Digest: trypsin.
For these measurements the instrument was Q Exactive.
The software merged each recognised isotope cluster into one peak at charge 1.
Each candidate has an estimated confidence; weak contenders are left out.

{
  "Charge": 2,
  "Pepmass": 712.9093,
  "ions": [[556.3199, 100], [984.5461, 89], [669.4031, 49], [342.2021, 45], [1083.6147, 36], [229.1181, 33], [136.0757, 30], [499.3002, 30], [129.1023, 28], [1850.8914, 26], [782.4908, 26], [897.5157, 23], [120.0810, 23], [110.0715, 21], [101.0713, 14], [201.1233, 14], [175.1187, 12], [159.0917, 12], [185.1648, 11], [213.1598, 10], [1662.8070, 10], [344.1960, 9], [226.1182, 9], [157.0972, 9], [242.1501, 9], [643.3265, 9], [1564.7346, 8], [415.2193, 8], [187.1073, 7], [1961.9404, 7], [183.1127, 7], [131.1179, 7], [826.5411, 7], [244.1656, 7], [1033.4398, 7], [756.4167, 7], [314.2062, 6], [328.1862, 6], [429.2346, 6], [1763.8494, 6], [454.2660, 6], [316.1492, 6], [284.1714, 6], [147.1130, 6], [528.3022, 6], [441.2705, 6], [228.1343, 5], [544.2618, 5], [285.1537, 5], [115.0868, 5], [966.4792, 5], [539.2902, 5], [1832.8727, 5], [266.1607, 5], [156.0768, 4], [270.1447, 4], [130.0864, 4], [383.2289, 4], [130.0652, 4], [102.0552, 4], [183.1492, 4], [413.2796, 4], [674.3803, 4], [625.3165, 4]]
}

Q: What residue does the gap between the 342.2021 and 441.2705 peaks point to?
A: With a residue mass of 99.0684, valine (V) matches the gap of 99.0684.

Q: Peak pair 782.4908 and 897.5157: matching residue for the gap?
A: Measured gap 115.0249 versus residue mass 115.0269: a match to aspartate (D).

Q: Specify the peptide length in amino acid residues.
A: Residues: 13.

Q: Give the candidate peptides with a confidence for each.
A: LDIVSDLIGPNIR (99%)

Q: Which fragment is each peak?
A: y5 at 556.3199, y9 at 984.5461, y6 at 669.4031, b3 at 342.2021, y10 at 1083.6147, b2 at 229.1181, y4 at 499.3002, y7 at 782.4908, y8 at 897.5157, a2 at 201.1233, y1 at 175.1187, internal IV-CO at 185.1648, internal IV at 213.1598, b6 at 643.3265, internal DIVS at 415.2193, internal VS at 187.1073, b7 at 756.4167, a3 at 314.2062, internal DIV at 328.1862, internal SDLI at 429.2346, internal SDL at 316.1492, b5 at 528.3022, b4 at 441.2705, internal NI at 228.1343, y5-NH3 at 539.2902, b6-H2O at 625.3165

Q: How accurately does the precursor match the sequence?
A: Compared with the calculated m/z (712.9090), the error amounts to +0.4 ppm.

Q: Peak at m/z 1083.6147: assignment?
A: The ion observed at m/z 1083.6147 is y10. It represents the last 10 residues (VSDLIGPNIR), charge 1+.